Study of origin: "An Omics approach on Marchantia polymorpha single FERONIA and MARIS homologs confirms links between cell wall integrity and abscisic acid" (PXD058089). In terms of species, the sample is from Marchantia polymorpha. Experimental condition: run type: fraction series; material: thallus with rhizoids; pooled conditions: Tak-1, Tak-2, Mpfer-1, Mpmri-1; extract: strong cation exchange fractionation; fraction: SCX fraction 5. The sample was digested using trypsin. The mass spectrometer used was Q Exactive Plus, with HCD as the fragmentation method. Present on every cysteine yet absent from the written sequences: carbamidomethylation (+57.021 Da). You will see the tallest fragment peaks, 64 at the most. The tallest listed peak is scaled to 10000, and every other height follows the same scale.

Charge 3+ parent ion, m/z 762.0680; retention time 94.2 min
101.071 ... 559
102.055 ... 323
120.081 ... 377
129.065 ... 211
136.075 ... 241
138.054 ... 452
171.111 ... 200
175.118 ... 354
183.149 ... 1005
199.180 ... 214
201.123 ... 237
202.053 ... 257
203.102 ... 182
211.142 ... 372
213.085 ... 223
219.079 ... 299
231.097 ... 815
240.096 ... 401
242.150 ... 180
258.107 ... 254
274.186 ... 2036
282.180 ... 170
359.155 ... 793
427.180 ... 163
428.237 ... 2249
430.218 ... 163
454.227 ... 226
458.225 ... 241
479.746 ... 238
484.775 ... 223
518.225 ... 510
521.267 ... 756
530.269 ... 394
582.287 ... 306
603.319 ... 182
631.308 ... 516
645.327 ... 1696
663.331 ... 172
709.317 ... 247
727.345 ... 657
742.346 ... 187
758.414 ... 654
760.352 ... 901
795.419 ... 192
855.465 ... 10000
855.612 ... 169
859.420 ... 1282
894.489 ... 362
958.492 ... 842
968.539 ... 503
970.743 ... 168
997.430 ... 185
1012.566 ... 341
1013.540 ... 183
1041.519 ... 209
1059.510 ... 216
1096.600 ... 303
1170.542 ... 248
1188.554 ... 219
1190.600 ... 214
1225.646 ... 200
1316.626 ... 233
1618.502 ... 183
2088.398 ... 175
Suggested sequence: AM(+15.99)EGLLEVVTEQIPIGQADVR, 0.99
Mass error: +1.8 ppm
Intensity explained: 81%
Cleavages seen: 14 of 20
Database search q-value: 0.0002
From protein: Translation initiation factor IF-2, chloroplastic (AXG93_2189s1110, A0A176WQT9)
Species: Marchantia polymorpha
Observed mass: 2283.182 Da
Labelled peaks:
ion	m/z
y1	175.118
y2	274.186
y6	645.327
y7	758.414
y8	855.465
y8++	428.237
y9	968.539
y9++	484.775
y10	1096.600
y11	1225.646
b2	219.079
b5	518.225
b6	631.308
b7	760.352
b8	859.420
b9	958.492
b12	1316.626
b5-CH4SO	454.227
b7-H2O	742.346
b8-CH4SO	795.419
b9-CH4SO	894.489
b10-H2O	1041.519
a6	603.319
internal GL	171.111
internal IP-CO	183.149
internal VT	201.123
internal TE-CO	203.102
internal IP	211.142
internal TE-H2O	213.085
internal TE	231.097
internal EQ-H2O	240.096
internal QI	242.150
internal EQ	258.107
internal TEQ	359.155
internal VTEQ	458.225
internal PIGQAD	582.287
immonium Q	101.071
immonium E	102.055